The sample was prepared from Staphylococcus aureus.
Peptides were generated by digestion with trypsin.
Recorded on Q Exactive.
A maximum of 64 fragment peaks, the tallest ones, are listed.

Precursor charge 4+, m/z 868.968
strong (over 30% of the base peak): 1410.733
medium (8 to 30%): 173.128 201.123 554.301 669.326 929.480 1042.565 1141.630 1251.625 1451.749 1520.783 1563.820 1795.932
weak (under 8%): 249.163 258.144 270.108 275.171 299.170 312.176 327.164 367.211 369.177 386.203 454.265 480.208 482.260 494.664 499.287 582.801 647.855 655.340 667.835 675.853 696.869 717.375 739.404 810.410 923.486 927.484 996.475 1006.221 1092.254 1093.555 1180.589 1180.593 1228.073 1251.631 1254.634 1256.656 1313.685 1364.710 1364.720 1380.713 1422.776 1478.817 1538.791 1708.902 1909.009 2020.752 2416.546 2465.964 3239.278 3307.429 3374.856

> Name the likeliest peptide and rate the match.
TVSGPSLERPGDLAAILSGLQPGDVLFIDEIHR, probability 98%

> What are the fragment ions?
{"312.176": "y2+ +HR", "554.301": "y4+ +EI", "669.326": "y5+ +D", "929.480": "y7+ +FI", "1042.565": "y8+ +L", "1141.630": "y9+ +V", "1256.656": "y10+ +D", "1313.685": "y11+ +G", "1410.733": "y12+ +P", "1538.791": "y13+ +Q", "1708.902": "y15+ +GL", "1795.932": "y16+ +S", "1909.009": "y17+ +L", "201.123": "b2+ +TV", "927.484": "b9+", "655.340": "b13++", "1380.713": "b14+ +A", "1451.749": "b15+ +A", "696.869": "y12-H2O++", "1520.783": "y13-H2O+", "327.164": "b4-H2O+", "717.375": "b15-H2O++", "173.128": "a2+", "258.144": "internal LSG", "270.108": "internal PGD", "299.170": "internal GLQ", "369.177": "internal PGDV", "386.203": "internal SGLQ", "482.260": "internal PGDVL"}

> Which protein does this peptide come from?
Holliday junction branch migration complex subunit RuvB (ruvB, P66757), residues 83 to 115.

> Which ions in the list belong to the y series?
y2, y4, y5, y7, y8, y9, y10, y11, y12, y13, y15, y16 and y17.

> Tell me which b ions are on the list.
b2, b9, b13, b14 and b15.